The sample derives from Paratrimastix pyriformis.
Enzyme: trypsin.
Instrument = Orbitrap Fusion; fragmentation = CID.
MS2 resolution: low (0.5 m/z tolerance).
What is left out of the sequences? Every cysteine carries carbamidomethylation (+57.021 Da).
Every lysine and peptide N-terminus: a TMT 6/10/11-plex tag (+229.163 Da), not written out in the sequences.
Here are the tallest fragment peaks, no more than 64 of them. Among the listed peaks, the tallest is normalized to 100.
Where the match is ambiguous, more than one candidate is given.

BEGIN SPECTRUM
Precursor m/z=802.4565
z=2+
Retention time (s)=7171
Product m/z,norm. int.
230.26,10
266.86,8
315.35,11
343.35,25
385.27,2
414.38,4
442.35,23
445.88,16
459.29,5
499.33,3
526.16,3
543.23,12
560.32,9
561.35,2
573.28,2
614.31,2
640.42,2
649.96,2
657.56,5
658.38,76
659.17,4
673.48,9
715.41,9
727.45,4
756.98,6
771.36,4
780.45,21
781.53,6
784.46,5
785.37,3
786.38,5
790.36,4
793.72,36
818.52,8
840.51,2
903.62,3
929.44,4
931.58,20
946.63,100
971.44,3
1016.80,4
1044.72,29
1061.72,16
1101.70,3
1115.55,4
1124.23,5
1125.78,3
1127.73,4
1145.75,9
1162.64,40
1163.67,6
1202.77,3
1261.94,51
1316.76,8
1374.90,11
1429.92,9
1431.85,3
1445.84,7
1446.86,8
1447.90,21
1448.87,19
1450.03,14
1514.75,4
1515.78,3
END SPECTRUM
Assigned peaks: 459.29 y4, 560.32 y5 +T, 673.48 y6 +L, 946.63 y8 +CL, 1061.72 y9 +D, 1162.64 y10 +T, 1261.94 y11 +V, 343.35 b1 +L, 658.38 b4 +VTD, 818.52 b5 +C, 931.58 b6 +L, 1044.72 b7 +L, 1145.75 b8 +T, 1202.77 b9 +G, 1316.76 b10 +N, 1429.92 b11 +L, 385.27 y3-NH3, 640.42 b4-H2O, 1127.73 b8-H2O, 315.35 a1, 414.38 a2, 903.62 a6, 442.35 b2 or y4-NH3, 793.72 precursor-H2O++, 561.35 y5 iso1, 1163.67 y10 iso1
Sequences that fit:
1) LVTDCLLTGNLR | 99%
Chemical formula: C66[13C]4H123N18[15N]O21S | Matched intensity: 67% | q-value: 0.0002 | From protein: Sec16 Sec23-binding domain-containing protein (PAPYR_5208, A0ABQ8ULS4)